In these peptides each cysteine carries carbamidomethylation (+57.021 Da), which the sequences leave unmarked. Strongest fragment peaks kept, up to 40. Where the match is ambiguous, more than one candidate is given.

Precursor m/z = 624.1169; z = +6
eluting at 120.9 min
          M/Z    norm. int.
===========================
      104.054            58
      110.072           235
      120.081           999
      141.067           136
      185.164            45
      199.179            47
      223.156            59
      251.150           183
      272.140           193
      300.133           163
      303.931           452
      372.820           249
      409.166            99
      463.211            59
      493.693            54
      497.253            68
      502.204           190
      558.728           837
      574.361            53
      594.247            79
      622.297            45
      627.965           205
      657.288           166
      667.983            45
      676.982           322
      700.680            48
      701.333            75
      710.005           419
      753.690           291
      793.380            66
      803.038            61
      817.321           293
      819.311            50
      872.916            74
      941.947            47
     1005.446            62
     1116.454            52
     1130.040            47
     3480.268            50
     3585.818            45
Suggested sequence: HLYTADMFTHGIQSAAHFVMFFAPW[Oxidation]CGHCQR
Confidence: about even, 55%
Other contenders: HLYTADMFTHGIQSAAHFVMFFAP[Oxidation]WCGHCQR [less likely, 35%]
Peak assignments, assuming the first:
104.054	immonium M
110.072	immonium H
120.081	immonium F
223.156	a2
251.150	b2
272.140	internal PW[Oxidation]-CO
300.133	internal PW[Oxidation]
372.820	y8+++
409.166	y6++
463.211	y3
497.253	b4-H2O
558.728	y8++
594.247	y9++
627.965	b17+++
657.288	y5
676.982	b18+++
701.333	b6
710.005	b19+++
753.690	b20+++
817.321	y6
872.916	b16++
1116.454	y8
1130.040	b20++

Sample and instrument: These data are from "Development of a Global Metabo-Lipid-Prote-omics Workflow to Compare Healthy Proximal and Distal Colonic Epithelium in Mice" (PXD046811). Taxonomy: Mus musculus. Experimental condition: genotype: wild type; health: healthy. The proteins were cleaved with trypsin. Mass spectrometer: Q Exactive HF-X. Fragmentation method: HCD.